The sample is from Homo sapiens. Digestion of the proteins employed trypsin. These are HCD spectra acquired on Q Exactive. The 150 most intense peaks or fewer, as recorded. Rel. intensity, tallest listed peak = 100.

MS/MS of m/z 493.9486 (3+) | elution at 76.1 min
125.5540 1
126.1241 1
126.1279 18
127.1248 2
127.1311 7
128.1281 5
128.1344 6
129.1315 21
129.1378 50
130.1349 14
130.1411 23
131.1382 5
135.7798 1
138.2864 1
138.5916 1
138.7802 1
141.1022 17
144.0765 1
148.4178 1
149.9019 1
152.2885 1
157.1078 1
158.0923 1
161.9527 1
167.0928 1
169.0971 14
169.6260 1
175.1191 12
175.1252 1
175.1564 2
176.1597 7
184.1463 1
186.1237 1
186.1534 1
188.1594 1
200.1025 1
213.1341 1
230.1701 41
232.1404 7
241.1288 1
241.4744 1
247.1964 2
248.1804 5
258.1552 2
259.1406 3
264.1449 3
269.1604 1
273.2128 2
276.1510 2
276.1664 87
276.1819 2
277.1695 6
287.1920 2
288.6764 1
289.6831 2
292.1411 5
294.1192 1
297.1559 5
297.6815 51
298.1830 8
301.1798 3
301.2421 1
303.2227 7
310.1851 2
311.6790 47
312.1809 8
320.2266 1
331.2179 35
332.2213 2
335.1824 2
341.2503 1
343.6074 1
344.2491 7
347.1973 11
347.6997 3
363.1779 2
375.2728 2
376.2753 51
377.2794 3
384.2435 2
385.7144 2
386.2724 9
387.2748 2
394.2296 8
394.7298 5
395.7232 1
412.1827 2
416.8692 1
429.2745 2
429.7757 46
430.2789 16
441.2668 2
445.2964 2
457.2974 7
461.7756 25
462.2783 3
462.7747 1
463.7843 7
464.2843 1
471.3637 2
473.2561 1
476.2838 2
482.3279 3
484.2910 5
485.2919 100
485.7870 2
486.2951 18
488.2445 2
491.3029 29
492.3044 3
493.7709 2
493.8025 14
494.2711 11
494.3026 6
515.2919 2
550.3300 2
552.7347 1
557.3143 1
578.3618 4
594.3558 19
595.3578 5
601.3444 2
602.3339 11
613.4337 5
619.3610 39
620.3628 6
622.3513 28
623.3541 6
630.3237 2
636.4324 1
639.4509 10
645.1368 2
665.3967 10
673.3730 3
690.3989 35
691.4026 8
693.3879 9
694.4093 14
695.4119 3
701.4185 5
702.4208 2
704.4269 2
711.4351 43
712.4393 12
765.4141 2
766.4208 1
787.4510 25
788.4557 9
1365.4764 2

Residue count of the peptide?
10 residues in total.

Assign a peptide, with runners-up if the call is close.
1. (+229.16)-TPGHAPAQDK(+229.16) (99%)

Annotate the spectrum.
126.1241: reporter
126.1279: reporter
127.1248: reporter
127.1311: reporter
128.1281: reporter
128.1344: reporter
129.1315: reporter
129.1378: reporter
130.1349: reporter
130.1411: reporter
131.1382: reporter
141.1022: internal-AP-CO
169.0971: internal-AP
200.1025: internal-AQ
230.1701: tag ion
292.1411: internal-PGH
297.1559: internal-PAQ
301.1798: y3-H2O²⁺
303.2227: a1
310.1851: y3²⁺
311.6790: b4²⁺
312.1809: b4²⁺+i
331.2179: b1
332.2213: b1+i
347.1973: b5²⁺
347.6997: b5²⁺+i
363.1779: internal-PGHA
376.2753: y1
377.2794: y1+i
385.7144: y5-NH3²⁺
394.2296: y5²⁺
394.7298: y5²⁺+i
395.7232: b6²⁺
412.1827: internal-PAQD
457.2974: a3
485.2919: b3
486.2951: b3+i
491.3029: y2
492.3044: y2+i
594.3558: a4
595.3578: a4+i
601.3444: y3-H2O
602.3339: y3-NH3
619.3610: y3
620.3628: y3+i
622.3513: b4
623.3541: b4+i
665.3967: a5
673.3730: y4-NH3
690.3989: y4
691.4026: y4+i
693.3879: b5
787.4510: y5
788.4557: y5+i